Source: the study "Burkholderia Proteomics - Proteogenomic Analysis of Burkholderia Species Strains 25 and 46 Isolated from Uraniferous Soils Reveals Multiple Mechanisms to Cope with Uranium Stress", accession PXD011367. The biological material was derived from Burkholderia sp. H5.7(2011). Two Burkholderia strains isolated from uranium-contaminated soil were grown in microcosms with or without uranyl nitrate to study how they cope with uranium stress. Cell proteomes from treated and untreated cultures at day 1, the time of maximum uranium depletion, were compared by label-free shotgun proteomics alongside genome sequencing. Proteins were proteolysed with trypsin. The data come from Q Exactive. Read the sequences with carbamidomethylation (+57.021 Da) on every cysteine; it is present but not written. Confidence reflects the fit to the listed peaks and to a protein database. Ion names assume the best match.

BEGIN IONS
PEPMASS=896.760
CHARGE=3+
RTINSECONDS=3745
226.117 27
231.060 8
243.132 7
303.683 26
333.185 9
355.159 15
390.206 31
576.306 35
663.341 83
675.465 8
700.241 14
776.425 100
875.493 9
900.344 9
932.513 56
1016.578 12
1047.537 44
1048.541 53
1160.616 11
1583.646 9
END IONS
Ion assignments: 226.117 -> internal PQ | 231.060 -> b2 | 243.132 -> internal LE | 333.185 -> y3 | 355.159 -> internal PQE | 390.206 -> y4 | 576.306 -> y6 | 663.341 -> y7 | 700.241 -> b6 | 776.425 -> y8 | 875.493 -> y9 | 900.344 -> b8 | 932.513 -> y10 | 1047.537 -> y11 | 1048.541 -> y11 isotope | 1160.616 -> y12
Top candidate: DDDPQETVEWLEALDGVISSVGTGR (confidence 99%)
Modifications: none
Elemental formula: C114H178N30O45
Bond coverage: 12 of 24
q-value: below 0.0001